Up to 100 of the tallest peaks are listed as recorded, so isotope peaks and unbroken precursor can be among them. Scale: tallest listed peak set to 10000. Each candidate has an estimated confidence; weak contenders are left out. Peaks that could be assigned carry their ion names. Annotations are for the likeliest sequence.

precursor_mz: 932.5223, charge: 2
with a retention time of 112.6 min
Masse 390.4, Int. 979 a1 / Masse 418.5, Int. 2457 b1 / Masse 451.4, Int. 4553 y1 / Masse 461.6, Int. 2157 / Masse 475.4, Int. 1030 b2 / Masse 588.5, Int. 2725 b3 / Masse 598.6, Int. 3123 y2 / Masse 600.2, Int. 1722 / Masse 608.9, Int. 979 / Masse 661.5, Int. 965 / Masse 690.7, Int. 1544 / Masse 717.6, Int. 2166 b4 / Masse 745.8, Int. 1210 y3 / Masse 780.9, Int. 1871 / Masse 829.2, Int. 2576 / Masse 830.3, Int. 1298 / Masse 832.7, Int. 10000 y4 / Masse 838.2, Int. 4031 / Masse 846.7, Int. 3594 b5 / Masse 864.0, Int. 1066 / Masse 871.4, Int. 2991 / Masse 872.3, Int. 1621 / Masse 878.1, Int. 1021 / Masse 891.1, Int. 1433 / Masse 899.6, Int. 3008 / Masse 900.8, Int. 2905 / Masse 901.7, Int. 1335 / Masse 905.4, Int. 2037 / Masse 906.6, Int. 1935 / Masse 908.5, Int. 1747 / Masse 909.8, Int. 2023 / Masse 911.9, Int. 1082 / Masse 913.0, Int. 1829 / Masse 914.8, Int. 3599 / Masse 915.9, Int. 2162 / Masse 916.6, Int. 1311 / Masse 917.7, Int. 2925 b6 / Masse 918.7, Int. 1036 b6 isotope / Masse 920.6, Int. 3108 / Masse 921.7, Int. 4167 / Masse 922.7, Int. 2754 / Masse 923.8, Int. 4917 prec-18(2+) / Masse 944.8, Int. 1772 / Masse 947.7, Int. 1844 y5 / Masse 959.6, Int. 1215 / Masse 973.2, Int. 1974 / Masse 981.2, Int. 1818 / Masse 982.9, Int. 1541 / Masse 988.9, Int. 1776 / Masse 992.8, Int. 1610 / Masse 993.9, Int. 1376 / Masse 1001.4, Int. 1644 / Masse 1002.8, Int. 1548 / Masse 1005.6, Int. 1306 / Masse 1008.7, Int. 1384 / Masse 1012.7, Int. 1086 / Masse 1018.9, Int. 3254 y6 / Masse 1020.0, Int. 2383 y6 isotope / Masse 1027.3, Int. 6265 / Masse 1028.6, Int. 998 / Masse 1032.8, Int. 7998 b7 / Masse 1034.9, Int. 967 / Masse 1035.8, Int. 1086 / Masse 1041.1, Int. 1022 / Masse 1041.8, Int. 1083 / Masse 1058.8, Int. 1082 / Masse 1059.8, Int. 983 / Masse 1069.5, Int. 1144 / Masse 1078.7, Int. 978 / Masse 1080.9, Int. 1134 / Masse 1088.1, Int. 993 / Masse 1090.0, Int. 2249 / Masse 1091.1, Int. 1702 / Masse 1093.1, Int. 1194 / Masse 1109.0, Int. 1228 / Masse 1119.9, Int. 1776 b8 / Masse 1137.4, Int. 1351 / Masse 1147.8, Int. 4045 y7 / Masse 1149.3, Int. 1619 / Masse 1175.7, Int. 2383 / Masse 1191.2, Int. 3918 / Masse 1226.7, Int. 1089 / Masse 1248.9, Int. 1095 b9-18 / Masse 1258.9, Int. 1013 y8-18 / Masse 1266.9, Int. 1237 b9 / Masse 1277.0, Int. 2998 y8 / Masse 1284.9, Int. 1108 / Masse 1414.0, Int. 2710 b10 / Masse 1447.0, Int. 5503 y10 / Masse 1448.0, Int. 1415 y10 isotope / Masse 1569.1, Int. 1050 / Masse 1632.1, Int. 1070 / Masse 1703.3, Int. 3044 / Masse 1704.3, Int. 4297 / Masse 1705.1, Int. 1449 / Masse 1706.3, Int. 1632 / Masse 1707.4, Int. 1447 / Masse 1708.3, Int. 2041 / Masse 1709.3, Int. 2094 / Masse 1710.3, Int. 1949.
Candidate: (tmtpro)-IGIEEADSFFK(tmtpro)
How sure: near certain, 99%
Share of listed intensity explained: 36%
Bonds covered: 10 of 10
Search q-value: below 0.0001
From protein: BLOC-2 complex member HPS3 (HPS3, Q969F9)
Location: 754-764

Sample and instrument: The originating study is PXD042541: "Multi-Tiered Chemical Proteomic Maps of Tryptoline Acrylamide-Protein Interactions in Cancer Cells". Sample: Homo sapiens. The study maps protein targets of stereochemically defined, alkyne-tagged tryptoline acrylamide electrophiles (stereoprobes) in human cancer cells. It combines protein-directed and cysteine-directed activity-based protein profiling of compound-treated cells. Each run appears to combine several compound treatments in one multiplexed sample. Human cancer cells treated with alkynylated stereoprobes; labelled proteins enriched and analysed by multiplexed chemoproteomic LC-MS/MS on Orbitrap Fusion/Eclipse. Sample conditions: strain: Ramos; material: cells. Protein cleavage by trypsin. MS/MS fragmentation: CID. Fragment tolerance: 0.5 m/z.